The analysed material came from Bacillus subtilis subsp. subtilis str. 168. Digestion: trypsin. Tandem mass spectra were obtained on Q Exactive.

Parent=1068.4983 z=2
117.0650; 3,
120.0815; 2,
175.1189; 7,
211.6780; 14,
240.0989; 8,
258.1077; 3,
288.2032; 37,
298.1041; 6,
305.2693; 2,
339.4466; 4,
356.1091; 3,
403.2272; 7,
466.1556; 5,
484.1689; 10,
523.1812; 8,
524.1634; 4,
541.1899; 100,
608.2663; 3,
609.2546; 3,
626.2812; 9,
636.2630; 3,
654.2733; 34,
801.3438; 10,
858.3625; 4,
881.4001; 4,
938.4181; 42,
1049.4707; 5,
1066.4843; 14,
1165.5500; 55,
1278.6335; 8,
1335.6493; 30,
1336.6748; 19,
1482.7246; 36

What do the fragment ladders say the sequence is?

Neutral precursor mass: 2134.982 Da, from m/z 1068.4983 at charge 2+.

In the y series, reading runs from the C-terminus and begins at water plus a proton (19.018):
y1 175.1189: +156.1011 = R
y2 288.2032: +113.0843 = L/I
y3 403.2272: +115.0240 = D
y(n) 881.4001: +478.1729 = an unresolved gap
y(n) 938.4181: +57.0180 = G
y(n) 1066.4843: +128.0662 = Q
y(n) 1165.5500: +99.0657 = V
y(n) 1278.6335: +113.0835 = L/I
y(n) 1335.6493: +57.0158 = G
y(n) 1482.7246: +147.0753 = F
From the last y ion up to MH+: 653.26 = an unresolved gap

The b series is read from the N-terminus and starts from a proton (1.007):
b(n) 356.1091: +355.1018 = an unresolved gap
b(n) 484.1689: +128.0598 = Q
b(n) 541.1899: +57.0210 = G
b(n) 654.2733: +113.0834 = L/I
b(n) 801.3438: +147.0705 = F
b(n) 858.3625: +57.0187 = G

Sequence with mass gaps: (355.1018 Da)QGLFGLVQG(478.1729 Da)DLR. L stands for leucine or isoleucine, which have the same mass.

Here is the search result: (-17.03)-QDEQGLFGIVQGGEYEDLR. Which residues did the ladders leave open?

(-17.03)-QDE weighs 355.102, for the gap of 355.1018.
GEYE weighs 478.170, for the gap of 478.1729.
Peptide mass: 2134.981 Da (calculated).

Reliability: near certain
Peak annotations:
120.0815	immonium F
175.1189	y1+
240.0989	internal EQ-H2O
258.1077	internal EQ
288.2032	y2+
356.1091	b3+
403.2272	y3+
466.1556	b4-H2O+
484.1689	b4+
523.1812	b5-H2O+
524.1634	b5-NH3+
541.1899	b5+
626.2812	a6+
636.2630	b6-H2O+
654.2733	b6+
801.3438	b7+
858.3625	b8+
881.4001	y7+
938.4181	y8+
1066.4843	y9+
1165.5500	y10+
1278.6335	y11+
1335.6493	y12+
1482.7246	y13+